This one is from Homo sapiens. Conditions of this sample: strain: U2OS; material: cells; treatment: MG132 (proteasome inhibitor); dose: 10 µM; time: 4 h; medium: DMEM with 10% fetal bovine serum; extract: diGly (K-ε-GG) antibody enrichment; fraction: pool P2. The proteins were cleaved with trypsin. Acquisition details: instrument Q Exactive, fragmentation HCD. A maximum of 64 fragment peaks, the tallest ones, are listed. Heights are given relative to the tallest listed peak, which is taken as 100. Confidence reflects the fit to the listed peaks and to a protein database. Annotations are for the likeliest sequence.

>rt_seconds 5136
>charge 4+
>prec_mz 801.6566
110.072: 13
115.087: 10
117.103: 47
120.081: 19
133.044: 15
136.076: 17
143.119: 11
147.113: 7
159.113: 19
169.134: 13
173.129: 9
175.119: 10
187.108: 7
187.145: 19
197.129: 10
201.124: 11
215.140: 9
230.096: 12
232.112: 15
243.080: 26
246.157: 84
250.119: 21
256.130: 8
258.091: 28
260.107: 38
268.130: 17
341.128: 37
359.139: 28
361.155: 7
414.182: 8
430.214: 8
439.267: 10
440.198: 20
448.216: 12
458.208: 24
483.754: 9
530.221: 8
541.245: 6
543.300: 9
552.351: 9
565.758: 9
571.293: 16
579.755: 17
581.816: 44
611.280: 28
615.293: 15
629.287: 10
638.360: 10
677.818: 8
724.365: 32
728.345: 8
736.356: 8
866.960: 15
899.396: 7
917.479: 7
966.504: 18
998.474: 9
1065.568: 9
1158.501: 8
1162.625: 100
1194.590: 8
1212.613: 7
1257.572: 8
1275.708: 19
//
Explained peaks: 175.119 (y1 +R) | 246.157 (y2 +A) | 448.216 (y4 +SD) | 611.280 (y5 +Y) | 724.365 (y6 +L) | 966.504 (y7 +K[+114.0429]) | 483.754 (y7^2+) | 1065.568 (y8 +V) | 1162.625 (y9 +P) | 581.816 (y9^2+) | 1275.708 (y10 +L) | 638.360 (y10^2+) | 866.960 (y14^2+) | 917.479 (y15^2+ +T) | 260.107 (b2 +VC[+57.0215]) | 1158.501 (b10) | 579.755 (b10^2+) | 1257.572 (b11 +V) | 629.287 (b11^2+) | 736.356 (b13^2+ +LT) | 232.112 (a2) | 169.134 (internal-PV-CO) | 173.129 (internal-SL-CO) | 187.145 (internal-LT-CO) | 197.129 (internal-PV) | 201.124 (internal-SL) | 215.140 (internal-LT) | 230.096 (internal-PC[+57.0215]-CO) | 258.091 (internal-PC[+57.0215]) | 341.128 (internal-TPC[+57.0215]-H2O) | 359.139 (internal-TPC[+57.0215]) | 361.155 (internal-C[+57.0215]SL) | 414.182 (internal-EHF) | 439.267 (internal-PVK[+114.0429]) | 458.208 (internal-PC[+57.0215]TV) | 552.351 (internal-LPVK[+114.0429]) | 571.293 (internal-PC[+57.0215]TVL) | 110.072 (immonium H) | 120.081 (immonium F) | 133.044 (immonium C(cam)) | 136.076 (immonium Y)
Proposed sequence: VC[+57.0215]SLNEHFGNVLTPC[+57.0215]TVLPVK[+114.0429]LYSDAR
Est. probability: 0.99
Modifications: carbamidomethylation on C2, carbamidomethylation on C15 and a diglycine remnant of ubiquitin on K21 | Elemental formula: C140H223N39O43S2 | Error: +2.2 ppm | Explained intensity: 73% | Bond coverage: 14 of 26 | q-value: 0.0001 | Protein match: Pecanex-like protein 4 (PCNX4, Q63HM2) | Species: Homo sapiens | Order not fixed by the main ion series: V1-C2, S3-N10, P14-V17, S24-D25